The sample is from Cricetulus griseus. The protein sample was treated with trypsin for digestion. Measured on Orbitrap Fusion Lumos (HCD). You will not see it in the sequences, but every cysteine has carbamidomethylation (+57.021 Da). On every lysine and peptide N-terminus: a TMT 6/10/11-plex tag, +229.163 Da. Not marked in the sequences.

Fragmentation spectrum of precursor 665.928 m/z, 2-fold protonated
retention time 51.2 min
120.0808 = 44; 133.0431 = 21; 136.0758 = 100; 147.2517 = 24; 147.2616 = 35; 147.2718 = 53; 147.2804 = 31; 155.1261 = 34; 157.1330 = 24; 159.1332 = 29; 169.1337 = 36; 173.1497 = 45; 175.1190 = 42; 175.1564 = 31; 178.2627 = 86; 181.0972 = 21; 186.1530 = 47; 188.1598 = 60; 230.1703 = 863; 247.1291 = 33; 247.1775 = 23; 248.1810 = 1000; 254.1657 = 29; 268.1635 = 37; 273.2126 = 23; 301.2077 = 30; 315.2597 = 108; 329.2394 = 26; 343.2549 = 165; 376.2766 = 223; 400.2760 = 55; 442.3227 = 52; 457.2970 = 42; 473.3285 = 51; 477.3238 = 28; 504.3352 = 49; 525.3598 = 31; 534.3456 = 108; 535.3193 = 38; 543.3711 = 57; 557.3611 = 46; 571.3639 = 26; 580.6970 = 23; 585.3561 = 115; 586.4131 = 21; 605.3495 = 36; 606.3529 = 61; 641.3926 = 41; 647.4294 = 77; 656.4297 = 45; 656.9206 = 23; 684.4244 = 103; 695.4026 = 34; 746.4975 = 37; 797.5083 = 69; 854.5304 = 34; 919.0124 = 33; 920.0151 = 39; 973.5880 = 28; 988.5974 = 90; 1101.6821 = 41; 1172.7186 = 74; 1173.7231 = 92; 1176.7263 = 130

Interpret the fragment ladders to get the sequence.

Neutral precursor mass: 1329.841 Da, from m/z 665.928 at charge 2+.

y ions in order from the C-terminus, measured from water plus a proton (19.018):
y1 376.2766: +357.2588 = K(+229.16)
y2 477.3238: +101.0472 = T
y3 534.3456: +57.0218 = G
y4 647.4294: +113.0838 = L/I
y5 746.4975: +99.0681 = V
y ion 988.5974: +242.0999 = a gap (could be N + Q, in either order)
Difference between MH+ and the last y ion: 342.25 = L/I with the terminal +229.16

Start at 1.007 (a proton) and follow the b series from the N-terminus:
b1 343.2549: +342.2476 = L/I with the terminal +229.16
b2 400.2760: +57.0211 = G
b3 457.2970: +57.0210 = G
b4 585.3561: +128.0591 = Q
b5 684.4244: +99.0683 = V
b6 797.5083: +113.0839 = L/I
b7 854.5304: +57.0221 = G
Step from the last b ion to MH+ less water: 458.31 = a gap (could be K(+229.16) + T, in either order)

The assignment is LGGQVLGTK, and calculation gives its mass as 1329.839 Da. The masses do not tell L from I, so that choice is not read from the ladders.

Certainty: near certain
Assigned peaks: {"cleaved tag": 230.1703, "a1+": 315.2597, "b1+": 343.2549, "y1+": 376.2766, "b2+": 400.2760, "b3+": 457.2970, "y2+": 477.3238, "y3+": 534.3456, "a4+": 557.3611, "b4+": 585.3561, "y4+": 647.4294, "a5+": 656.4297, "precursor-H2O++": 656.9206, "b5+": 684.4244, "y5+": 746.4975, "b6+": 797.5083, "b7+": 854.5304, "y8+": 988.5974}